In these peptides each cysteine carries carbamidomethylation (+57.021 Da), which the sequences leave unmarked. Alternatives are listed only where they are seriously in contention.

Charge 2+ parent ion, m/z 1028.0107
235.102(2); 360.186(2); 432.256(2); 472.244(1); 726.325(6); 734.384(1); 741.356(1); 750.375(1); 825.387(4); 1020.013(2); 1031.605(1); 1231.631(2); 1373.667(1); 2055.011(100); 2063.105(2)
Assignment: ATDVMAHVAGFTVAHDVSAR
Confidence in the match: 60%
Also possible: something else (prob. 40%)
Explained peaks: y4 (432.256); b7 (726.325); b8 (825.387); p (2055.011)

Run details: Species sampled: Mus musculus. Recorded for this sample: material: sperm from caudal epididymis; time: 8 weeks old; multiplexed genotypes: Tmem232 knockout and wild type. The digestion used trypsin. Note that the instrument was timsTOF Pro. Note that fragments of known charge are reported as if singly charged.